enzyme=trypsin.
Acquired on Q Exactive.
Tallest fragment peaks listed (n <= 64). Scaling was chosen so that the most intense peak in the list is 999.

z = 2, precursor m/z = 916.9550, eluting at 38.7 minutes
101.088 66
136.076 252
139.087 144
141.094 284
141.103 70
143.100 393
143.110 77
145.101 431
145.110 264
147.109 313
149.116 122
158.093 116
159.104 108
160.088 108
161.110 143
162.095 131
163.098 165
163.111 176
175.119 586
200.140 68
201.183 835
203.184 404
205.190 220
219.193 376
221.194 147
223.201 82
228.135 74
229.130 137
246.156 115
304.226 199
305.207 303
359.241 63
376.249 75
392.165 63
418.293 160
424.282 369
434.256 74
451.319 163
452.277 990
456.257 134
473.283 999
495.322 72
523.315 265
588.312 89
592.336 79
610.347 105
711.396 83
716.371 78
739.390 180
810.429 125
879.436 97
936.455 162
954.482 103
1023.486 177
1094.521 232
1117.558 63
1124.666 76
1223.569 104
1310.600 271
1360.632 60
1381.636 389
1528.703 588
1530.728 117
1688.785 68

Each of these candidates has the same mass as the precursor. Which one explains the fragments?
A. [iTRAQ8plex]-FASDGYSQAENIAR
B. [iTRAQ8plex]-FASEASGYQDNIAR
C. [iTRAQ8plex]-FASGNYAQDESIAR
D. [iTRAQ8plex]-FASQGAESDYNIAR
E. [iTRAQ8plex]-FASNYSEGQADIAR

The answer is B. b and y ions that find a matching peak: 11 for A, 21 for B, 9 for C, 11 for D and 9 for E.

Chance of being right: 99%
Marked peaks:
  136.08 immonium Y
  158.09 y1-17
  175.12 y1
  200.14 int. NI-28
  228.14 int. NI
  229.13 y2-17
  246.16 y2
  359.24 y3
  424.28 a1
  452.28 b1
  456.26 y4-17
  473.28 y4
  495.32 a2
  523.32 b2
  588.31 y5
  592.34 b3-18
  610.35 b3
  711.40 a4
  716.37 y6
  739.39 b4
  810.43 b5
  879.44 y7
  936.46 y8
  954.48 b7
  1023.49 y9
  1094.52 y10
  1117.56 b8
  1223.57 y11
  1310.60 y12
  1360.63 b10
  1381.64 y13